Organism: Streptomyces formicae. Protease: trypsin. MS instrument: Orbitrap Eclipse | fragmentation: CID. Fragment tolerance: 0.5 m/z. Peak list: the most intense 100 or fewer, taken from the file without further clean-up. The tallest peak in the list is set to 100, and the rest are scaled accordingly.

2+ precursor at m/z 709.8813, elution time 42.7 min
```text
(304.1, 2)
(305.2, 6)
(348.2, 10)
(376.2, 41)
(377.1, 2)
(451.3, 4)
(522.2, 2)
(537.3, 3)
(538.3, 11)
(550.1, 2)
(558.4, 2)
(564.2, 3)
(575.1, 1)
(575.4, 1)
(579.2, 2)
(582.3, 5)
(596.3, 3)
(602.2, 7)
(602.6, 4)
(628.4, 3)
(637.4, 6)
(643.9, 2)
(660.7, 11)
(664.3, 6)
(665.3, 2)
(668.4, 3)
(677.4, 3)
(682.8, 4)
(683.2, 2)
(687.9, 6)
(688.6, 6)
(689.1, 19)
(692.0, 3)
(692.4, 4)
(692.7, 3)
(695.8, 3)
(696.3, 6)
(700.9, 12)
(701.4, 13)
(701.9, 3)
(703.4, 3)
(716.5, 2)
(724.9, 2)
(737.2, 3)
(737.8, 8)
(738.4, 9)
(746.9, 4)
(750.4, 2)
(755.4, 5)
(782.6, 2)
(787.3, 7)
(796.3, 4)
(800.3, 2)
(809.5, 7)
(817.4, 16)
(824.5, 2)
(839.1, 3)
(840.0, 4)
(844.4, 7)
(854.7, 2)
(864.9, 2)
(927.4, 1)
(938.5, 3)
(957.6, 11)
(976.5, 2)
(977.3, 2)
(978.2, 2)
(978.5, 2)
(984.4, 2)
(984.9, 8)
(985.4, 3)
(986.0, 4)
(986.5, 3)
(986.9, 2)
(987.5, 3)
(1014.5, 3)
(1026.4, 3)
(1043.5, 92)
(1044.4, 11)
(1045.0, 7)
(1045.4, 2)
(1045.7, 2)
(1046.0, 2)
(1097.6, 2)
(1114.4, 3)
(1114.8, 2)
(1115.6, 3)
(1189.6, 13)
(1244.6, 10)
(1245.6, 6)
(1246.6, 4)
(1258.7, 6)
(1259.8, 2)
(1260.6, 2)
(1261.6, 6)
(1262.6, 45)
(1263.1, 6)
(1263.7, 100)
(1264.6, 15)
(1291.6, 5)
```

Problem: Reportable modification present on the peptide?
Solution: Yes, the peptide bears a TMTpro tag on the N-terminus.

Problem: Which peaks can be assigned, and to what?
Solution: 304.1 is y2, 348.2 is a1, 376.2 is b1, 377.1 is b1 isotope, 522.2 is y10^2, 628.4 is y6-H2O, 700.9 is prec-H2O^2, 703.4 is y7, 755.4 is b5-H2O, 817.4 is y8, 844.4 is b6, 957.6 is b7, 1014.5 is b8, 1043.5 is y10, 1044.4 is y10 isotope, 1097.6 is b9-H2O, 1115.6 is b9, 1244.6 is b10, 1245.6 is b10 isotope

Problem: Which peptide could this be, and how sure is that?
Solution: [TMTpro]-APENGALGTER
Assignment confidence: high
Not ruled out: none close

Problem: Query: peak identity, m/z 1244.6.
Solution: Peak m/z 1244.6 -> b10: the first 10 residues (APENGALGTE), charge 1+.